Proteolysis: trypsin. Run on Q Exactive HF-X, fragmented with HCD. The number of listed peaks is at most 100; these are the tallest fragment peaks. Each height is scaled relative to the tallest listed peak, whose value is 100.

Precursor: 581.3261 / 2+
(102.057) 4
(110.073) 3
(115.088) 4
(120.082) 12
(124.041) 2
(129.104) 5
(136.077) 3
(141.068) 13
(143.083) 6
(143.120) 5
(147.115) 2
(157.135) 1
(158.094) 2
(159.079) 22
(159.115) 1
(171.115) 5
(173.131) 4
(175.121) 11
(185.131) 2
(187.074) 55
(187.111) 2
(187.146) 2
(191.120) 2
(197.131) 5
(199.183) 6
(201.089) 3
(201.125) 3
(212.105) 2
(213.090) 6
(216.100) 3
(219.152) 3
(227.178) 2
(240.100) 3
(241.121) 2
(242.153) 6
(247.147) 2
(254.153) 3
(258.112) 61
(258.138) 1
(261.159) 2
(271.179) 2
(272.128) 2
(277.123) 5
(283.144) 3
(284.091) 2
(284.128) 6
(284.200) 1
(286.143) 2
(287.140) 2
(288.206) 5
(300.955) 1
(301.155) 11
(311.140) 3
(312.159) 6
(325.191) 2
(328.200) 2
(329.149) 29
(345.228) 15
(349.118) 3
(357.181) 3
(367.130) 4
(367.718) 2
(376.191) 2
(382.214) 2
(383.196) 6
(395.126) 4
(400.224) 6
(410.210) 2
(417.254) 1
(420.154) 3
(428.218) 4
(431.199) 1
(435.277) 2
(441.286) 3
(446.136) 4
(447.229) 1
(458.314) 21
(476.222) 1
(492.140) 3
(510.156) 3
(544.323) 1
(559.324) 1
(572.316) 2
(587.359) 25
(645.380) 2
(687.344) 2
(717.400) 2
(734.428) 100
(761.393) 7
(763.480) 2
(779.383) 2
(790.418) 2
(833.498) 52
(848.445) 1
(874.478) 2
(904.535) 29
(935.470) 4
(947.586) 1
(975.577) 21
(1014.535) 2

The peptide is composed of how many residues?
11 residues in total.

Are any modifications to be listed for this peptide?
No modification to report.

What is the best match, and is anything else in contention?
GEAAVFELGLR
Certainty: almost certain

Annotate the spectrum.
- immonium E, 102.057
- int. AA-CO, 115.088
- immonium F, 120.082
- int. AA, 143.083
- int. AV-CO, 143.120
- y1-NH3, 158.094
- a2, 159.079
- int. AV, 171.115
- y1, 175.121
- b2, 187.074
- int. EA, 201.089
- int. VF-CO, 219.152
- b3-H2O, 240.100
- int. AAV, 242.153
- int. VF, 247.147
- b3, 258.112
- y2-NH3, 271.179
- int. EAA, 272.128
- int. FE, 277.123
- int. LGL, 284.200
- y2, 288.206
- a4, 301.155
- b4-H2O, 311.140
- y3-NH3, 328.200
- b4, 329.149
- y3, 345.228
- y6^2+, 367.718
- int. VFE, 376.191
- a5, 400.224
- b5-H2O, 410.210
- y7^2+, 417.254
- b5, 428.218
- y4-NH3, 441.286
- int. AVFE, 447.229
- y4, 458.314
- prec-H2O^2+, 572.316
- y5, 587.359
- y6-NH3, 717.400
- y6, 734.428
- y7, 833.498
- y8, 904.535
- y9, 975.577

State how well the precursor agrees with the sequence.
Calculated m/z 581.3168 implies an error of +16.1 ppm.

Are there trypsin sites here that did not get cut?
The peptide contains none.

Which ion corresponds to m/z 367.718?
The ion y6^2+ gives the peak at m/z 367.718; it corresponds to the last 6 residues (FELGLR), charge 2+.